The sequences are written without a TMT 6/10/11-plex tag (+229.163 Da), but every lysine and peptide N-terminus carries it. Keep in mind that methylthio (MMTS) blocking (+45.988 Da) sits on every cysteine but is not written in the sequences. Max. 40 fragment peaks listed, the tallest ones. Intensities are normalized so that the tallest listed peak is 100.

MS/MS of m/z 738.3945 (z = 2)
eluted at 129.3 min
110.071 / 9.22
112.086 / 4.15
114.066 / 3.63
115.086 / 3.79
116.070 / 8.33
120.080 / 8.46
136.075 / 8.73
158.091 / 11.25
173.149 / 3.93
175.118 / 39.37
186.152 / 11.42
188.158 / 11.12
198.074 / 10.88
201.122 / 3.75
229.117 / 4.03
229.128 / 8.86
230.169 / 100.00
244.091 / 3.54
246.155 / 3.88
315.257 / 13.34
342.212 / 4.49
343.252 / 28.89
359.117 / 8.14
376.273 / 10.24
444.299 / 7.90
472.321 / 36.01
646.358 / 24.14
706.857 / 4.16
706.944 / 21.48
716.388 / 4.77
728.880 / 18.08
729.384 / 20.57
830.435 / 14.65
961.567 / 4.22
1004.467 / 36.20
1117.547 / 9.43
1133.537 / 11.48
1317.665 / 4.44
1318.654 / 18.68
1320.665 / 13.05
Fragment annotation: 175.118 y1 +R, 246.155 y2 +A, 472.321 y4 +LL, 716.388 y6 +ED, 830.435 y7 +N, 1133.537 y10 +TSD, 343.252 b1 +L, 444.299 b2 +T, 646.358 b4 +SD, 1004.467 b7 +NED, 1117.547 b8 +L, 158.091 y1-NH3, 229.128 y2-NH3, 342.212 y3-NH3, 315.257 a1, 729.384 parent-H2O^2, 201.122 internal-DL-CO, 229.117 internal-DL, 244.091 internal-NE, 359.117 internal-DNE, 112.086 Imm-R-NH3, 230.169 whole tag
Top hit: LTSDNEDLLAR
How sure: 99%
Elemental formula: C59[13C]4H107N16[15N]O23 | Theoretical neutral mass: 1474.7830 Da | Error: -5.8 ppm | Intensity explained: 70% | Bonds covered: 8 of 10 | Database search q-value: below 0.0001 | Precursor neutral mass: 1474.774 Da | Order taken from the database: S3-D4, E6-D7

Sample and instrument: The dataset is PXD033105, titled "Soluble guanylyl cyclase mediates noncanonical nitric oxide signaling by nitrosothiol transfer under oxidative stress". The study covers Mus musculus and Rattus norvegicus. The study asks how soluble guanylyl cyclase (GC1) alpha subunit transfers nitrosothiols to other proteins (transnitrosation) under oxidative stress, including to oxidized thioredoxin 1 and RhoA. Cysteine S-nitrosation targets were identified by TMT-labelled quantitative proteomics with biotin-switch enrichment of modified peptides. Enzyme: trypsin. Source instrument: Q Exactive HF.